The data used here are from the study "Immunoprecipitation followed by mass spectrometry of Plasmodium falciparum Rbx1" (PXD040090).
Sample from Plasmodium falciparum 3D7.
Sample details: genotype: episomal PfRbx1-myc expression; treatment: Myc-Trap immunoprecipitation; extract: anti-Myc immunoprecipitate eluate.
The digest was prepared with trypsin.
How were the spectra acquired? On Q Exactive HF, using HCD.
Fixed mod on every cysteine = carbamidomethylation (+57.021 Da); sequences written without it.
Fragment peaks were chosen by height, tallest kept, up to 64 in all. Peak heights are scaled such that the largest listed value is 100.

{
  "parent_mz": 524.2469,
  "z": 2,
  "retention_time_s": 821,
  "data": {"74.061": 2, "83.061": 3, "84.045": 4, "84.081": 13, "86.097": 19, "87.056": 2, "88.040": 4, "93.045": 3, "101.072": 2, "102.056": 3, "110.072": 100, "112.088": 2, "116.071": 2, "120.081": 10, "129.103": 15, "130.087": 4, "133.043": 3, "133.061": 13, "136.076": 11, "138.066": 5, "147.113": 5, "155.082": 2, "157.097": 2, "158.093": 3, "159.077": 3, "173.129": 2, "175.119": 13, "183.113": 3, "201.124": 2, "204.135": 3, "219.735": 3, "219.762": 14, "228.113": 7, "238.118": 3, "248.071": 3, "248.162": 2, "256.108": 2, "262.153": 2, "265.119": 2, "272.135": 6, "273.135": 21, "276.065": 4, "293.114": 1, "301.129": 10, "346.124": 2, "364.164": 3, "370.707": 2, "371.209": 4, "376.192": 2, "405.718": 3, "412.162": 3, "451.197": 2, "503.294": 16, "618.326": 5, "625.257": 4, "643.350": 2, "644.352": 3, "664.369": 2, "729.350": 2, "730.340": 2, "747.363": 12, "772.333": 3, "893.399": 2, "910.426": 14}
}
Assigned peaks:
175.119  y1+
503.294  y4+
618.326  y5+
747.363  y6+
910.426  y7+
301.129  b2+
158.093  y1-NH3+
272.135  y2-NH3+
729.350  y6-H2O+
730.340  y6-NH3+
893.399  y7-NH3+
412.162  b3-H2O+
273.135  a2+
265.119  internal-YE-CO
293.114  internal-YE
346.124  internal-EDT
74.061  T immonium
84.045  E-H2O immonium
86.097  L/I immonium
87.056  N immonium
88.040  D immonium
102.056  E immonium
110.072  H immonium
112.088  R-NH3 immonium
136.076  Y immonium
Interpretation: HYEDTLNR (99%)
Modifications: none
Cleavages seen: 5 of 7
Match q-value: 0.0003
Protein's organism: Plasmodium falciparum
Precursor neutral mass: 1046.479 Da
Order not shown by the fragments: T5-N7